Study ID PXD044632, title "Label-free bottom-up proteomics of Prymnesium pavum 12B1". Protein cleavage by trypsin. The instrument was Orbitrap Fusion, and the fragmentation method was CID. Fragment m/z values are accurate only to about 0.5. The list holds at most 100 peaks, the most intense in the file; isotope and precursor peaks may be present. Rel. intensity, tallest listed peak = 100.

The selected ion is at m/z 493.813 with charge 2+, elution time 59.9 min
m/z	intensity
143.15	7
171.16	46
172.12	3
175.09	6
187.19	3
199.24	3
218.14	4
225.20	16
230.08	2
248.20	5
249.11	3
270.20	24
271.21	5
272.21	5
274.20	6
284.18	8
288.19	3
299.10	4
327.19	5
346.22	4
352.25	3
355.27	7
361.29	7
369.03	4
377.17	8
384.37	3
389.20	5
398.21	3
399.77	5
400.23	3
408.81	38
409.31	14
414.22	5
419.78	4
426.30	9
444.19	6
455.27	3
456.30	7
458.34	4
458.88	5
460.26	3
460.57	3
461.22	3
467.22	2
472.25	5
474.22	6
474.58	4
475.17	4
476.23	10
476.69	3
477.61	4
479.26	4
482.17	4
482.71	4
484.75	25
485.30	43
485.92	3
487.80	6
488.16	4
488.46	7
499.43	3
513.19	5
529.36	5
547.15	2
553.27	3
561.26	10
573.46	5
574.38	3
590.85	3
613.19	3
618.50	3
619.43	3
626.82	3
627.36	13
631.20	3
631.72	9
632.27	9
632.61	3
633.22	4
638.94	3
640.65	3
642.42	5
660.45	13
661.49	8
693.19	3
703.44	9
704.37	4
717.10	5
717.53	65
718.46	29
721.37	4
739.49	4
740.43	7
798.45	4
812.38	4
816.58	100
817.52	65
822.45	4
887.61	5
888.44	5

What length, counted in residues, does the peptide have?
Its length is 10 residues.

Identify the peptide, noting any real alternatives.
VAVGSVIITK - 99%

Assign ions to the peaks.
y2 +TK = 248.20; y3 +I = 361.29; y5 +VI = 573.46; y6 +S = 660.45; y7 +G = 717.53; y8 +V = 816.58; y8 2+ = 408.81; y9 +A = 887.61; b2 +VA = 171.16; b3 +V = 270.20; b4 +G = 327.19; b5 +S = 414.22; b8 +VII = 739.49; y6-H2O = 642.42; a2 = 143.15; precursor-H2O 2+ = 484.75; y7 isotope = 718.46; y8 isotope = 817.52

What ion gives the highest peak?
The signal at m/z 816.58 is annotated y8: the last 8 residues (VGSVIITK), charge 1+.

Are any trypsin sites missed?
Count: 0.

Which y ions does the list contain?
y2, y3, y5, y6, y7, y8 and y9.